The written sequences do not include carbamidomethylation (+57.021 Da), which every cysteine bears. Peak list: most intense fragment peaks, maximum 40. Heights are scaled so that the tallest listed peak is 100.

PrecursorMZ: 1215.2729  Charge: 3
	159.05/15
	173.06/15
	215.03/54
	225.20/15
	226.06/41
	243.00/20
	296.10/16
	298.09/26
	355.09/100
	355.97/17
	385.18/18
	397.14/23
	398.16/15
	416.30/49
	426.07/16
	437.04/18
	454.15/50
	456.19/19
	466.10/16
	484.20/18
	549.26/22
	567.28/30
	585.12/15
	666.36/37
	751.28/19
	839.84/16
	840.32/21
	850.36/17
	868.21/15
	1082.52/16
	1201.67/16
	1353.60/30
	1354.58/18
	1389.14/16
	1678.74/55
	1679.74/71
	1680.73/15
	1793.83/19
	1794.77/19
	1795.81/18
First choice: EIATPQEVPAESVTVWIDPLDATQEYTEDLRK - toss-up
Neutral mass: 3642.797 Da
What each peak is:
	159.05/15 "imm(W)"
	173.06/15 "?"
	215.03/54 "a2"
	225.20/15 "?"
	226.06/41 "?"
	243.00/20 "b2"
	296.10/16 "b3-H2O"
	298.09/26 "?"
	355.09/100 "?"
	355.97/17 "?"
	385.18/18 "b7^2"
	397.14/23 "b4-H2O"
	398.16/15 "?"
	416.30/49 "y3"
	426.07/16 "?"
	437.04/18 "?"
	454.15/50 "?"
	456.19/19 "?"
	466.10/16 "?"
	484.20/18 "a5"
	549.26/22 "?"
	567.28/30 "?"
	585.12/15 "?"
	666.36/37 "?"
	751.28/19 "b7-H2O"
	839.84/16 "y14^2"
	840.32/21 "?"
	850.36/17 "b8-H2O"
	868.21/15 "?"
	1082.52/16 "?"
	1201.67/16 "?"
	1353.60/30 "y11"
	1354.58/18 "y11+i"
	1389.14/16 "y24^2"
	1678.74/55 "y14"
	1679.74/71 "?"
	1680.73/15 "?"
	1793.83/19 "y15"
	1794.77/19 "y15+i"
	1795.81/18 "?"

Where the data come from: Cleavage enzyme: trypsin. The fragments were produced by HCD. Fragment masses are of low resolution, good to about 0.5 m/z.